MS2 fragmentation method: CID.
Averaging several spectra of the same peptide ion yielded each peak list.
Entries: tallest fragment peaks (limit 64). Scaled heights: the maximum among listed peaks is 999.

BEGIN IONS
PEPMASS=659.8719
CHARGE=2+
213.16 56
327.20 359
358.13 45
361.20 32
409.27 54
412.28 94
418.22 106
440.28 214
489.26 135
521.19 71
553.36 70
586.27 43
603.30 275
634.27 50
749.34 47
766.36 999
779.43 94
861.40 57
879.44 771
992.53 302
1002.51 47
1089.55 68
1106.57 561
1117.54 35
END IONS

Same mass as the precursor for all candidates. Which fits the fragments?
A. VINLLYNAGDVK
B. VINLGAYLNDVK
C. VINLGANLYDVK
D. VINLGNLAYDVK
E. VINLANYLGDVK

A
The matched b and y ions number 12 for A, 7 for B, 7 for C, 7 for D and 8 for E.

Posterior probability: 0.99
Ions assigned: 766.36 y7; 879.44 y8; 1106.57 y10; 327.20 b3; 992.53 y9; 603.30 y6; 440.28 b4; 489.26 y5; 418.22 y4; 412.28 a4; 553.36 b5; 1089.55 y10-NH3; 213.16 b2; 749.34 y7-NH3; 358.13 int(NAGD); 586.27 y6-NH3; 361.20 y3